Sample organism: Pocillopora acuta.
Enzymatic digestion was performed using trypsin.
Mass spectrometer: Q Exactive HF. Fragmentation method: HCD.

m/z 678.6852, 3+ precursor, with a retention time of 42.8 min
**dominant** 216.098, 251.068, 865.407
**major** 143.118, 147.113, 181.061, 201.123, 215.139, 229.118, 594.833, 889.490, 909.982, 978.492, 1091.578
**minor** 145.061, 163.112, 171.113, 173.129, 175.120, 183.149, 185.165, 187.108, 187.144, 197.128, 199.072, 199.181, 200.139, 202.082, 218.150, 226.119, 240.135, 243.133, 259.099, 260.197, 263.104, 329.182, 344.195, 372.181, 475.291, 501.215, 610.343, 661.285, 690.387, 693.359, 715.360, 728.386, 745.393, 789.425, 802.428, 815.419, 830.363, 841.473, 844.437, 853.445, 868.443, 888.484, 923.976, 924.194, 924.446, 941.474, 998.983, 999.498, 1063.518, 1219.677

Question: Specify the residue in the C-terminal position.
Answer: It is lysine (K).

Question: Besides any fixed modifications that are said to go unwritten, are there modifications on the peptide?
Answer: No modification to report.

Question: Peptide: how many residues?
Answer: It has 18 residues.

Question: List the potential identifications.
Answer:
  SQLEEEVKLLGDSMSQLK (secure)

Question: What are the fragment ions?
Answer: 147.113 is y1, 199.072 is b2-NH3, 216.098 is b2, 260.197 is y2, 329.182 is b3, 475.291 is y4, 610.343 is y11^2+, 693.359 is y6, 844.437 is y15-H2O^2+, 853.445 is y15^2+, 865.407 is y8, 909.982 is y16^2+, 978.492 is y9, 1091.578 is y10, 1219.677 is y11

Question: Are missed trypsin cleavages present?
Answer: The sequence shows 1: after K8.

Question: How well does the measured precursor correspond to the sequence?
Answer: -0.6 ppm, based on a calculated m/z of 678.6856.

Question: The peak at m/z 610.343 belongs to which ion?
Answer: What appears at m/z 610.343 is y11^2+, namely the last 11 residues (KLLGDSMSQLK), charge 2+.